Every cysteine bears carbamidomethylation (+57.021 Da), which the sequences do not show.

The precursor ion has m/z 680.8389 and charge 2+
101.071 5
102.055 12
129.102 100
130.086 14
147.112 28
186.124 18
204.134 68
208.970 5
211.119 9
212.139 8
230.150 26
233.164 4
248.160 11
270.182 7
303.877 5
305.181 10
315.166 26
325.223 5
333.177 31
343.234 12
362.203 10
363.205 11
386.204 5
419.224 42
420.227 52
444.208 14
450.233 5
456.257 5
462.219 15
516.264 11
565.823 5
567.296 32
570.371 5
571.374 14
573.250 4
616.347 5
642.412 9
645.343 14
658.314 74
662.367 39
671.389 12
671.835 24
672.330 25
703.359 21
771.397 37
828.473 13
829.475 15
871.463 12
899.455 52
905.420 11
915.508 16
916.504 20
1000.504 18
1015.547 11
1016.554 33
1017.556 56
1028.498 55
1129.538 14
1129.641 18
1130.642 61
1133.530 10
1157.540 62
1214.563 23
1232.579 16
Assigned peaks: imm Q (101.071); imm E (102.055); y1-H2O (129.102); y1-NH3 (130.086); y1 (147.112); y2-H2O (186.124); y2 (204.134); b2-NH3 (211.119); y3-H2O (315.166); y3 (333.177); b7 2+ (386.204); y4-H2O (444.208); b8 2+ (450.233); b4 (456.257); y4 (462.219); y5-NH3 (573.250); b6 (658.314); precursor-H2O 2+ (671.835); precursor-NH3 2+ (672.330); y6 (703.359); b7 (771.397); a8 (871.463); b8 (899.455); y8 (905.420); a9 (1000.504); b9 (1028.498); y10 (1133.530); b10 (1157.540); b11 (1214.563)
Potential peptides:
1. AREVSDLQEEGK, 99%
Modified residues: none
Theoretical neutral mass: 1359.6630 Da
Mass error: +0.2 ppm
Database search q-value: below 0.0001
Protein: Beta-parvin (PARVB, Q9HBI1)
Order taken from the database: A1-R2, E3-V4, S5-D6

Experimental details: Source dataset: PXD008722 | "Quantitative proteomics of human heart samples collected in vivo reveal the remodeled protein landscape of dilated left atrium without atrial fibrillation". The sample analysed here came from Homo sapiens. The sample: material: right atrium biopsy; clinical group: mitral valve regurgitation; fraction: 5. The digest was prepared with trypsin. How were the spectra acquired? On Q Exactive, using HCD.